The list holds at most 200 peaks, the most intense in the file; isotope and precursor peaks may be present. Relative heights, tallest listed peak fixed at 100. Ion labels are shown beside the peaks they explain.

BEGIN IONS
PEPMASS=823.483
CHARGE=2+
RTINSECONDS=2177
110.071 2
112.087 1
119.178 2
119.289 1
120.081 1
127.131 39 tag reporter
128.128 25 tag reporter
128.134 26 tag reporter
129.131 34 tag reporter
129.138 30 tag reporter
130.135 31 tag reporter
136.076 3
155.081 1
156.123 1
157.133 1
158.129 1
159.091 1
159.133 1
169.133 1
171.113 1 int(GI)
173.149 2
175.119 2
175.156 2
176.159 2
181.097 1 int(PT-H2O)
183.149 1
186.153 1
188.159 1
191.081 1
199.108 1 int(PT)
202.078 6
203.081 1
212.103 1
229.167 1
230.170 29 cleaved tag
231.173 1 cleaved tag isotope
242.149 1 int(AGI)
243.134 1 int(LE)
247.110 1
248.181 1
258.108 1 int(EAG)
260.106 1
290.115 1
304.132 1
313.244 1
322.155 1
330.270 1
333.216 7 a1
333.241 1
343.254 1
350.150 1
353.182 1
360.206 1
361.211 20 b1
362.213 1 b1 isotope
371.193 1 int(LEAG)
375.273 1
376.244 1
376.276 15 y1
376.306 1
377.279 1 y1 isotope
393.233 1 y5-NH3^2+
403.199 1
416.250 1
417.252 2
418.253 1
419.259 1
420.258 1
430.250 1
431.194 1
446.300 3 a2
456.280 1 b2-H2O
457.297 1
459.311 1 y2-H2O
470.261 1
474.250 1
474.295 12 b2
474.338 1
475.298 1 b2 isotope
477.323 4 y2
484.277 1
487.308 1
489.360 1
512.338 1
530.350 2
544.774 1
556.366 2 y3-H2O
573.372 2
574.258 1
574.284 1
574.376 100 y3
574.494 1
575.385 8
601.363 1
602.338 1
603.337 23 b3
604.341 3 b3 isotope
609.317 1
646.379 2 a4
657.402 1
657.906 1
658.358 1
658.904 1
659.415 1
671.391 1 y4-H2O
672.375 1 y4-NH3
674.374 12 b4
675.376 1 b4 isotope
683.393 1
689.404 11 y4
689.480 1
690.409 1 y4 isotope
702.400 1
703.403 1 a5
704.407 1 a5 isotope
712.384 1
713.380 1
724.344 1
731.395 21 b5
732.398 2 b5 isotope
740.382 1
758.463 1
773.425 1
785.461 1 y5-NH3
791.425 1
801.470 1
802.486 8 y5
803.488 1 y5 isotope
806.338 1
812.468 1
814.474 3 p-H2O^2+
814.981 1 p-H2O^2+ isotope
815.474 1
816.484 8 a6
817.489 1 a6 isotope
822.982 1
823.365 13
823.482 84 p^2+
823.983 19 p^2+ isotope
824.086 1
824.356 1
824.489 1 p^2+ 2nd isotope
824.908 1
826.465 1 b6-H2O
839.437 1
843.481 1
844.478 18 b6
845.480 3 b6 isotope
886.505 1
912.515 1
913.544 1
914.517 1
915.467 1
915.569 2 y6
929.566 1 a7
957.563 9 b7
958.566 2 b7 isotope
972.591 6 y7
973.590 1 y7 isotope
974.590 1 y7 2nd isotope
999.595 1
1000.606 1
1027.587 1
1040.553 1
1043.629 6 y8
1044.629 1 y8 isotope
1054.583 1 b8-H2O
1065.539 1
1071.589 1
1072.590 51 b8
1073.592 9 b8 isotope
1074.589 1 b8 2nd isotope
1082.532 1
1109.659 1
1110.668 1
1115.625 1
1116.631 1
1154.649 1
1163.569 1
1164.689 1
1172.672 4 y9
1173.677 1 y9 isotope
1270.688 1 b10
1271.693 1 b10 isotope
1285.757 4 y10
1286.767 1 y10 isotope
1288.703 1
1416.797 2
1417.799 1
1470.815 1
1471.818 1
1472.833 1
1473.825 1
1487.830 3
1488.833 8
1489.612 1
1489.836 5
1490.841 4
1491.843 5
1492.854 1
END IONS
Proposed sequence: [TMT6plex]-MLEAGIIDPTK[TMT6plex]
Assignment confidence: near certain
Competing matches: nothing close
Mods: a TMT 6/10/11-plex tag on the N-terminus and a TMT 6/10/11-plex tag on K11 | Matched intensity: 84% | Bond coverage: 10 of 10 | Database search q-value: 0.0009 | Observed mass: 1644.951 Da | Peptide ends: one end was not made by the enzyme

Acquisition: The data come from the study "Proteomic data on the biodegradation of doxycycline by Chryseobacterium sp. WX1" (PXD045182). Source organism: Chryseobacterium sp. P567. Sample details: strain: WX1; material: cells; time: 24 h; medium: doxycycline degradation medium. Proteolysis was carried out with trypsin. The measurements used Orbitrap Exploris 480 as the mass spectrometer and HCD for fragmentation.